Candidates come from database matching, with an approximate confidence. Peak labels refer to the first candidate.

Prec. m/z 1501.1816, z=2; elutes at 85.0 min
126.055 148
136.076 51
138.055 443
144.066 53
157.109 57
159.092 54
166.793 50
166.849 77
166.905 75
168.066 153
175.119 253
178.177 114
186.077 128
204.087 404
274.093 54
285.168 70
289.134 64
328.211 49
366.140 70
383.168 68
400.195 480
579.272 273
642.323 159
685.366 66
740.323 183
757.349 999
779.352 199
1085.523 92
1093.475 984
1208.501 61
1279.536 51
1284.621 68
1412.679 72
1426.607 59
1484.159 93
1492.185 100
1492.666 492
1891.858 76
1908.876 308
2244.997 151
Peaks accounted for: 175.119 (y(1) +R); 579.272 (y(4) +SWM); 779.352 (y(6) +AE); 1093.475 (y(9) +ANE); 1208.501 (y(10) +D); 1279.536 (y(11) +A); 1426.607 (y(12) +F); 2244.997 (y(19)); 285.168 (b(2) +RQ); 400.195 (b(3) +D); 642.323 (b(5) +LE); 757.349 (b(6) +D); 1085.523 (b(9) +SLQ); 1284.621 (b(11) +AQ); 1412.679 (b(12) +Q); 1908.876 (b(16)); 157.109 (y(1)-H2O); 289.134 (y(2)-NH3); 383.168 (b(3)-NH3); 740.323 (b(6)-NH3); 1891.858 (b(16)-NH3); 1492.666 (parent-NH3^2+); 136.076 (imm(Y)); 159.092 (imm(W))
Rank 1: RQDLEDSLQAQQYFADANEAESWMR
Confidence: 0.99
Other candidates: none found
PTMs: none | Formula: C127H189N37O46S | Theoretical neutral mass: 3000.3308 Da | Share of listed intensity explained: 72% | Bonds covered: 14 of 24 | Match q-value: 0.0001 | Measured neutral mass: 3000.349 Da | Stretches of unproven order: R1-Q2, L4-E5, S7-Q9, A10-Q11, A17-E19, A20-E21, S22-M24

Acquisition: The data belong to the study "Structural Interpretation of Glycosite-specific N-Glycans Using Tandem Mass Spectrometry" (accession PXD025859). Experimental condition: organism: Mus musculus; material: brain; treatment: untreated; extract: MAX glycopeptide enrichment. Digested with trypsin. MS instrument: Orbitrap Fusion Lumos | fragmentation: HCD.